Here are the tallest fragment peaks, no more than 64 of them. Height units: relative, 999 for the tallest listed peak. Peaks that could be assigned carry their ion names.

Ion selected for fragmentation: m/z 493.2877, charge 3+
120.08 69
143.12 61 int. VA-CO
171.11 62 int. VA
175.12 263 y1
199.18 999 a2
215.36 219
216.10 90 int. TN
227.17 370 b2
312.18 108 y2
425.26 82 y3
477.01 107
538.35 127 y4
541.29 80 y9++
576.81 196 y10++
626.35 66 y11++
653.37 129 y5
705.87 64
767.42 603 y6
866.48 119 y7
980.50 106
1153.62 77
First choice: LIVATNVNDILHR [firm, 99%]
Mods: none
Calculated mass: 1476.8413 Da
Stretches of unproven order: T5-N6

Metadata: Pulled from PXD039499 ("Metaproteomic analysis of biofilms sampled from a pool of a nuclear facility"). Recorded for this sample: organism: biofilm bacterial community (Sphingomonas, Caulobacter, Acidovorax); material: biofilm scraped from pool wall; setting: storage pool for radioactive materials in a nuclear facility. Digestion: trypsin. The spectra were recorded on Q Exactive HF.